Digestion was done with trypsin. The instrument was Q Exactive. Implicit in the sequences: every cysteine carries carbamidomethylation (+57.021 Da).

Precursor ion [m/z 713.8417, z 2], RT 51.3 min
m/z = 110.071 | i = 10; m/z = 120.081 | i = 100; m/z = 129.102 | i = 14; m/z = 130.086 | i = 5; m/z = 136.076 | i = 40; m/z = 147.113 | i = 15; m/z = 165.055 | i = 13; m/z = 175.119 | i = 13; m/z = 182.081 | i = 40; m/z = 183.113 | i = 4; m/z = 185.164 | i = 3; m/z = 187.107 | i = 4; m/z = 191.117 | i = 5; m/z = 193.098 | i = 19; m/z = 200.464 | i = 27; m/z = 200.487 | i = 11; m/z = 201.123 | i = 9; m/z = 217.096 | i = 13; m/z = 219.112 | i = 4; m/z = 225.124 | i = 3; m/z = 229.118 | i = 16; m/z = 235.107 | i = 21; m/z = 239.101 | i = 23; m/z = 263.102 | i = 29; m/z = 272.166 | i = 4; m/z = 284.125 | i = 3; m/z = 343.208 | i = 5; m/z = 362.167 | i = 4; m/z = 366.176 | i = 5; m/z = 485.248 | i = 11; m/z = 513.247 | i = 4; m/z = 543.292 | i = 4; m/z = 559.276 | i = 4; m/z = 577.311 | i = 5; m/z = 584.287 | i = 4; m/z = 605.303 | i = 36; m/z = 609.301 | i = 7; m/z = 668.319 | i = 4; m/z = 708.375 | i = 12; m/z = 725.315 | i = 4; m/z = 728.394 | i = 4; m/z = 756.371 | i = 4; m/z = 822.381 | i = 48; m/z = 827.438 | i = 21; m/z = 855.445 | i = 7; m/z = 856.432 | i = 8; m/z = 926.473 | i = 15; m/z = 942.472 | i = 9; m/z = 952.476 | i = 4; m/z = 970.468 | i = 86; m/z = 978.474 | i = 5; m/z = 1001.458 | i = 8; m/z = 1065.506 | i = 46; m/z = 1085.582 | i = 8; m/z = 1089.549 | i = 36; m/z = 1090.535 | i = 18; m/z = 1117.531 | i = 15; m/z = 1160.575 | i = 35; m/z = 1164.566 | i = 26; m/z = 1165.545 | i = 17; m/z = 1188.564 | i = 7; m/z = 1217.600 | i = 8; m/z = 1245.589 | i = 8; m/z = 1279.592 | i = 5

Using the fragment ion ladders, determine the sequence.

The uncharged mass of the precursor at m/z 713.8417 (2+) is 1425.669 Da.

y series from the C-terminal end, starting value H2O + H+ (19.018):
y1 182.081: +163.063 = Y
y2 239.101: +57.020 = G
y? 725.315: +486.214 = residues not identified by this step
y? 822.381: +97.066 = P
y? 978.474: +156.093 = R
y? 1065.506: +87.032 = S
y? 1164.566: +99.060 = V
y? 1279.592: +115.026 = D
Going from the last y ion to the whole peptide (MH+): 147.08 = F

b series | from N-terminus | start H+ (1.007):
b2 263.102: +262.095 = a mass that would fit D + F, or M + M
b3 362.167: +99.065 = V
b5 605.303: +243.136 = a mass that would fit D + K, or R + S
b? 856.432: +251.129 = residues not identified by this step
b? 970.468: +114.036 = N
b? 1117.531: +147.063 = F
b? 1188.564: +71.033 = A
b? 1245.589: +57.025 = G
MH+ - H2O - last b ion: 163.08 = Y

The complement of y 725.315 lies 154.06 from b 856.432: a mass that would fit G + P

Combined: FDVSRP{154.06}NFAGY. These steps give only the mass of each gap.

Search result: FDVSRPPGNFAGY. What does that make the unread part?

154.06: PG, 154.074 by calculation
Calculated mass 1425.668 Da; observed 1425.669 Da.

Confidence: almost certain
Ion assignments:
y1	182.081
y2	239.101
y7	725.315
y8	822.381
y9	978.474
y10	1065.506
y11	1164.566
y12	1279.592
b2	263.102
b3	362.167
b5	605.303
b8	856.432
b9	970.468
b10	1117.531
b10^2	559.276
b11	1188.564
b12	1245.589
b9-18	952.476
a2	235.107
a9	942.472
a11	1160.575
a12	1217.600
int VS	187.107
int FA-28	191.117
int FA	219.112
int VSR	343.208
int PPGN	366.176
imm(F)	120.081
imm(Y)	136.076